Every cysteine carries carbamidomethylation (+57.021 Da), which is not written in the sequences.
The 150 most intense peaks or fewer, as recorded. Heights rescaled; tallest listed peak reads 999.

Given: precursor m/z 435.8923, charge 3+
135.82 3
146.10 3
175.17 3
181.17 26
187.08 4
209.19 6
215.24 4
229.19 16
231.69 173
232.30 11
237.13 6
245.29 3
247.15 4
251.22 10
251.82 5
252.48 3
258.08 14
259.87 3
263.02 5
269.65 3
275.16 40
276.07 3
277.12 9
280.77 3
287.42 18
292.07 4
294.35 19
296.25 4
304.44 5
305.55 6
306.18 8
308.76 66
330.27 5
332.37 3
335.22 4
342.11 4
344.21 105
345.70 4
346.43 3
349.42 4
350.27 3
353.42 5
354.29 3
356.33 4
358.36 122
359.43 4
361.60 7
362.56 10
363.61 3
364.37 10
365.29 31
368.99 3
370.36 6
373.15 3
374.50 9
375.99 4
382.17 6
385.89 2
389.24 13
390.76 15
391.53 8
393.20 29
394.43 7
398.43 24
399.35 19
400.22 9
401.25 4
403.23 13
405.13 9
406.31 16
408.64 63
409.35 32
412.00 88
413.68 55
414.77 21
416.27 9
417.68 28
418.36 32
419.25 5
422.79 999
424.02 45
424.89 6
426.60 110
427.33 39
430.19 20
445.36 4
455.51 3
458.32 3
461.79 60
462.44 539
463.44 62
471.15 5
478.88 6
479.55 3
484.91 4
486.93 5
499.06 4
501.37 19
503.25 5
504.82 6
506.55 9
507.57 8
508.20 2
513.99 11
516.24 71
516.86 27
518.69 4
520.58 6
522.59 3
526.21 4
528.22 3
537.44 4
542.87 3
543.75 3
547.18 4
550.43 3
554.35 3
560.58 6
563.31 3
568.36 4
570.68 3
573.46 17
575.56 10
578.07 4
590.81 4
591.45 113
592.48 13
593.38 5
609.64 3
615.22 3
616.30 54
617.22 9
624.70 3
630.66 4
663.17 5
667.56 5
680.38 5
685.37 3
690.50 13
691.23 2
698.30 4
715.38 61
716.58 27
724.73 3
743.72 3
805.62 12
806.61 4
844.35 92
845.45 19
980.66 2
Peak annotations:
y1 +R[+6.0201]: 181.17
y3 +AL: 365.29
y4 +P: 462.44
y4^2: 231.69
y5 +E: 591.45
y9^2: 516.24
b2 +HH: 275.16
b5 +PED: 616.30
b5^2: 308.76
b6 +V: 715.38
b6^2: 358.36
b7 +E: 844.35
b7^2: 422.79
b7-H2O^2: 413.68
a3: 344.21
y4 isotope: 463.44
y5 isotope: 592.48
b5 isotope: 617.22
b7 isotope: 845.45
Candidate sequences:
1. HHPEDVEPALR[+6.0201] - 99%
Modifications: a heavy SILAC label on R11; Calculated mass: 1304.6569 Da; Mass error: -1.4 ppm; Cleavages seen: 6 of 10; Neutral mass: 1304.655 Da

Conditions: Source organism: Mus musculus. Recorded for this sample: strain: TtT/GF; material: cultured cells; silac mix: vehicle (light) and SB431542 TGFβ receptor I inhibitor (heavy); fraction: fraction 7. The proteins had been digested by trypsin. Instrument used: LTQ Orbitrap. The fragment scans are low resolution (about ±0.5 m/z).